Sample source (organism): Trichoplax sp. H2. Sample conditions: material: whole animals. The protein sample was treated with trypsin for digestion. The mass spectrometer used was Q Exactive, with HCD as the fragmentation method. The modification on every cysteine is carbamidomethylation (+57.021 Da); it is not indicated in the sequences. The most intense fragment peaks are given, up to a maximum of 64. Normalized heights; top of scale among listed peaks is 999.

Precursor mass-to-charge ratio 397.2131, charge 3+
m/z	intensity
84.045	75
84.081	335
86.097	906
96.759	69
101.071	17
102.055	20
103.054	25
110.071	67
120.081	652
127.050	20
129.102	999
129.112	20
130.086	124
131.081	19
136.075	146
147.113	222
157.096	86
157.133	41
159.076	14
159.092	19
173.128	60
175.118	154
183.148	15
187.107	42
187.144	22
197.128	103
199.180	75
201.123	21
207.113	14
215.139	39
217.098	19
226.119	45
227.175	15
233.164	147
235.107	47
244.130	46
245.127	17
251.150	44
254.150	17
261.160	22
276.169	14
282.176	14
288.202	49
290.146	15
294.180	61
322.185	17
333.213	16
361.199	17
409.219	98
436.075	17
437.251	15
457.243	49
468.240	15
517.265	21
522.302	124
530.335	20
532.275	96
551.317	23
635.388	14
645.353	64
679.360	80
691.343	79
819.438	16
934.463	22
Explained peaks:
147.11 y1+
294.18 y2+
457.24 y3+
691.34 y5+
819.44 y6+
934.46 y7+
517.27 y8++
157.10 b2+
130.09 y1-NH3+
276.17 y2-H2O+
129.10 a2+
207.11 int YA-CO
235.11 int YA
244.13 int DK
84.08 imm(K-NH3)
120.08 imm(F)
136.08 imm(Y)
Interpretation: GVVDKYAYFK [very high, 99%]
Mods: none
Calculated monoisotopic mass: 1188.6179 Da
Error: -0.4 ppm
Share of listed intensity explained: 51%
Bond coverage: 7 of 9
From protein: Calponin-homology (CH) domain-containing protein (TRIADDRAFT_62084, B3SCS9)
Residues: 1788-1797
Neutral mass: 1188.617 Da